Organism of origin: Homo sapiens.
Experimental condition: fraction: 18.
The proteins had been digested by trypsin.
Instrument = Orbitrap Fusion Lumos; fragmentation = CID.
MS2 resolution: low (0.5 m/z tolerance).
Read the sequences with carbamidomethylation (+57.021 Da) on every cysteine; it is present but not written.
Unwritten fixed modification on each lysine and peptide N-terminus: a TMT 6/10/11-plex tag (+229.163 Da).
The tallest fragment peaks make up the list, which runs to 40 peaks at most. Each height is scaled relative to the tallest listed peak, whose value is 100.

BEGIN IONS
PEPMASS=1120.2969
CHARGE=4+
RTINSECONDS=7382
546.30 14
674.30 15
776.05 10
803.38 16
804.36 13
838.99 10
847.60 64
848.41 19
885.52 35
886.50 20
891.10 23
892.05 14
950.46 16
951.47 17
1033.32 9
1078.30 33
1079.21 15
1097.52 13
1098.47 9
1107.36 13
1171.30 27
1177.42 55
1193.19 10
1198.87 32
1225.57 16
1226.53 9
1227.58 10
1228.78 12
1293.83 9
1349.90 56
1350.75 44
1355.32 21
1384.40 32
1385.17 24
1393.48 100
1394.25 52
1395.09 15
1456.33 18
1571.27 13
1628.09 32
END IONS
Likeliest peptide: ILAETQPELGTWGDGKGEDELSPEEIQM(+15.99)FEQENQR [strong, 90%]
Molecular formula: C187[13C]8H303N47[15N]2O69S
Share of listed intensity explained: 61%
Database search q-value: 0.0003
Order not shown by the fragments: I1-Q6, P7-L9, G10-K16, G17-E18, E20-L21, P23-E25, E32-R35
Matched peaks:
b22^2	1393.48
y13^2	847.60
b21^2	1349.90
b6	885.52
b16^2	1078.30
y26^2	1628.09
b22-H2O^2	1384.40
y29^3	1198.87
b18^2	1171.30
y14^2	891.10
b6 isotope	886.50
y6	803.38
y9	1225.57
y7	950.46
y5	674.30
y4	546.30
y8	1097.52
b25^2	1571.27
b19^2	1228.78
y8 isotope	1098.47
y9 isotope	1226.53